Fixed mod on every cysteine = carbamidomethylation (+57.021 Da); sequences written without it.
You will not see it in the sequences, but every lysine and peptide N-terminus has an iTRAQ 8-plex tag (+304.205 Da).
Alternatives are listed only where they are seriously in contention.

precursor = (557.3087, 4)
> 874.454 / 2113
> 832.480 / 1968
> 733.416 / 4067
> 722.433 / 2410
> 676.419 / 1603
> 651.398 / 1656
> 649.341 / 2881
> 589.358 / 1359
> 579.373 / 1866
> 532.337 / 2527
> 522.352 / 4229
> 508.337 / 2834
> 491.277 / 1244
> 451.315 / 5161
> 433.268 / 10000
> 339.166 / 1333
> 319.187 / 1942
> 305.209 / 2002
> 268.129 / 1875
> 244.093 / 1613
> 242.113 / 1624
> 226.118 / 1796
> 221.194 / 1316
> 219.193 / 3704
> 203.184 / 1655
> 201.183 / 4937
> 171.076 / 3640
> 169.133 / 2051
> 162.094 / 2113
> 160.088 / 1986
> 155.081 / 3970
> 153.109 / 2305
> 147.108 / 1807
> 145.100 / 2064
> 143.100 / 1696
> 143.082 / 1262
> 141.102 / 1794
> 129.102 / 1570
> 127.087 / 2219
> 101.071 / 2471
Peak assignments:
| m/z | ion |
|---|---|
| 101.071 | imm(Q) |
| 305.209 | intact tag |
| 433.268 | b1 |
| 451.315 | y1 |
| 522.352 | y2 |
| 532.337 | b2 |
| 589.358 | b3 |
| 651.398 | y3 |
| 722.433 | y4 |
| 733.416 | b5 |
| 832.480 | b6 |
Likeliest peptide: QVGSGVTTDQVQAEAK
How sure: 0.99
Other candidates: none found
Modified residues: only the fixed ones
Formula: C80[13C]14H160N26[15N]2O33
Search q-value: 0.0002
Observed mass: 2225.206 Da

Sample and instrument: Source species: Homo sapiens. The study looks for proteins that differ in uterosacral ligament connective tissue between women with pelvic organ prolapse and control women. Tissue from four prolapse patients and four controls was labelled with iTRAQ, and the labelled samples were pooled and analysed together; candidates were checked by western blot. Proteins were proteolysed with trypsin. Run on Q Exactive.